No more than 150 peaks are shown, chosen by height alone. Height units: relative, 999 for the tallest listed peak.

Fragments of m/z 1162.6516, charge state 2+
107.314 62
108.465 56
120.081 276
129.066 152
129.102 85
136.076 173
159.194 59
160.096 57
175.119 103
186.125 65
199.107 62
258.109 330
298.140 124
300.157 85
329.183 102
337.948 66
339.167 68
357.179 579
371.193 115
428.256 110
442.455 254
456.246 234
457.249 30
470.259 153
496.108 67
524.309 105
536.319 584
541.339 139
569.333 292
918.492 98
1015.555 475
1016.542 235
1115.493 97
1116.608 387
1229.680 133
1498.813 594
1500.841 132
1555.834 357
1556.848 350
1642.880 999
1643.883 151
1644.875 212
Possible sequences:
- GAEVVLISGPTAITPPAVDTFIR, confident, 99%
Chemical formula: C106H174N26O32; Theoretical neutral mass: 2323.2787 Da; Precursor mass error: +4.3 ppm; Intensity explained: 76%; Bond coverage: 14 of 22; Source protein: Coenzyme A biosynthesis bifunctional protein CoaBC (coaBC, A0A0B7GVH2); Position in protein: 226-248; Neutral mass: 2323.289 Da; Order not fixed by the main ion series: G1-A2, P10-A12, P16-D19, T20-I22
Annotation: y16 1642.880 | y14 1498.813 | y4 536.319 | b4 357.179 | y9 1015.555 | y10 1116.608 | y15 1555.834 | y15 13C 1556.848 | b3 258.109 | b6 569.333 | immonium F 120.081 | b5 456.246 | y16 13C2 1644.875 | b2 129.066 | y16 13C 1643.883 | y11 1229.680 | y1 175.119 | a4 329.183 | y8 918.492 | internal AEV 300.157 | b4-H2O 339.167 | internal PT 199.107 | b5 13C 457.249

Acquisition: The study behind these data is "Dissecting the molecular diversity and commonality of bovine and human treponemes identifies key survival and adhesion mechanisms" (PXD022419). Experimental condition: material: cell pellet. Digestion: trypsin. Spectra were acquired on Q Exactive.